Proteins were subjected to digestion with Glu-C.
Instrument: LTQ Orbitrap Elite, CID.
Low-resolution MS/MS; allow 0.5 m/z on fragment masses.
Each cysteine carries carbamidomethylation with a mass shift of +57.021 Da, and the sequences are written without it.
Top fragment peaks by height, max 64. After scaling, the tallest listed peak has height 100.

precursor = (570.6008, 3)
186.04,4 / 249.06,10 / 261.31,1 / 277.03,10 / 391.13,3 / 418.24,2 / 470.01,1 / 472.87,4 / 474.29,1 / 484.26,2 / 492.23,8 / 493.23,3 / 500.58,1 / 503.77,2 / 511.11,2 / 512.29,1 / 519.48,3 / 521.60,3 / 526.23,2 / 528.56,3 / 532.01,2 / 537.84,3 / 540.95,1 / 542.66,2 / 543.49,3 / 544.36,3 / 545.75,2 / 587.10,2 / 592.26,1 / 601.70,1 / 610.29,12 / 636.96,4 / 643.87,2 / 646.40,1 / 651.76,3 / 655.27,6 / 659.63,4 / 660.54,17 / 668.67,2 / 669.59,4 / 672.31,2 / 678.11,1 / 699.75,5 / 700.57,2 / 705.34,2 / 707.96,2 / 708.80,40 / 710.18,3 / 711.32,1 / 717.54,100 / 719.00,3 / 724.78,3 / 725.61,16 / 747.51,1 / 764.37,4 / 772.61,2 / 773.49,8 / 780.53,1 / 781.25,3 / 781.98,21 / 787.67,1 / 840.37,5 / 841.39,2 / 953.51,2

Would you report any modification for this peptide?
No modification to report.

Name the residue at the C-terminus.
Glutamate, written E.

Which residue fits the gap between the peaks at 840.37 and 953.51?
Difference 113.14, in line with leucine or isoleucine (L/I) (residue mass 113.08).

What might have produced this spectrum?
FENTGAHLNAYTSRE
Estimated probability: 99%

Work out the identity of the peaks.
249.06 (a_2); 277.03 (b_2); 655.27 (y_5); 660.54 (y_12++ or b_12++); 708.80 (y_13-H2O++ or y_13-NH3++); 717.54 (y_13++); 781.98 (y_14++ or b_14++); 840.37 (y_7); 841.39 (y_7 isotope); 953.51 (y_8)

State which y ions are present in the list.
y5, y7, y8 and y13.

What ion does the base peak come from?
m/z 717.54: y_13++, the last 13 residues (NTGAHLNAYTSRE), charge 2+.

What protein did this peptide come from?
Probable mitochondrial-processing peptidase subunit beta (qcr1, Q9P7X1), residues 88 to 102.

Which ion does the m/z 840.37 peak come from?
The signal at m/z 840.37 is annotated y_7: the last 7 residues (NAYTSRE), charge 1+.